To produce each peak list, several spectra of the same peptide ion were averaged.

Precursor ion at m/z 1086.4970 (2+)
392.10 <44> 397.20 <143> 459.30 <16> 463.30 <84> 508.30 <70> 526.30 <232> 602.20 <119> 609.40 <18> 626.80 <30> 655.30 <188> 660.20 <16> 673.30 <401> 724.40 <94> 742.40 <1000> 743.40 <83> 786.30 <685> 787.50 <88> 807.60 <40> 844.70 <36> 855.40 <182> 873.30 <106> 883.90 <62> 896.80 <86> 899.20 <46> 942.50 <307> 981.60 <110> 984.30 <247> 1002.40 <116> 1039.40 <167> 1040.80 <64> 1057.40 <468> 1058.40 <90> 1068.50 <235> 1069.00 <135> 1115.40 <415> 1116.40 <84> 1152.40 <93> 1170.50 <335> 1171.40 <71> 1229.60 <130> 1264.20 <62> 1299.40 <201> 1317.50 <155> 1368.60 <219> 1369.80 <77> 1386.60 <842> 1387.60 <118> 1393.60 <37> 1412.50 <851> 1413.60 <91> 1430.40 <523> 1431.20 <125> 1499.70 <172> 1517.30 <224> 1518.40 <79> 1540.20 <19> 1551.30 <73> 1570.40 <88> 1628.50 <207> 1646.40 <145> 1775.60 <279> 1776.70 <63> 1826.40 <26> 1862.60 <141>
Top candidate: Q[Gln->pyro-Glu]VFDEAISELDSLSEESYK
Confidence: 99%
Modifications: cyclisation to pyroglutamate on Q1 | Chemical formula: C95H142N20O38 | Protein match: Checkpoint signal transducer rad25 (rad25, P42657) | Residues: 198-216 | Order not shown by the fragments: Q1-V2, F3-E5, S14-E15, Y18-K19
Explained peaks: y3+ 397.20; y4-H2O+ 508.30; y4+ 526.30; b5+ 602.20; y5+ or b6-H2O+ 655.30; b6+ 673.30; y6-H2O+ 724.40; y6+ 742.40; y6+ isotope 743.40; b7+ 786.30; y7+ 855.40; b8+ 873.30; y8+ 942.50; y17++ 981.60; b9-H2O+ 984.30; b9+ 1002.40; y9-H2O+ 1039.40; y9+ 1057.40; y9+ isotope 1058.40; b10+ 1115.40; b10+ isotope 1116.40; y10-H2O+ 1152.40; y10+ 1170.50; y10+ isotope 1171.40; y11+ 1299.40; b12+ 1317.50; y12-H2O+ 1368.60; y12+ 1386.60; y12+ isotope 1387.60; b13-H2O+ 1412.50; b13+ 1430.40; y13+ 1499.70; b15-H2O+ 1628.50; b16+ 1775.60; b16+ isotope 1776.70; b17+ 1862.60

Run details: Origin (species): Schizosaccharomyces pombe. Fragmentation method: CID. The fragment scans are low resolution (about ±0.5 m/z).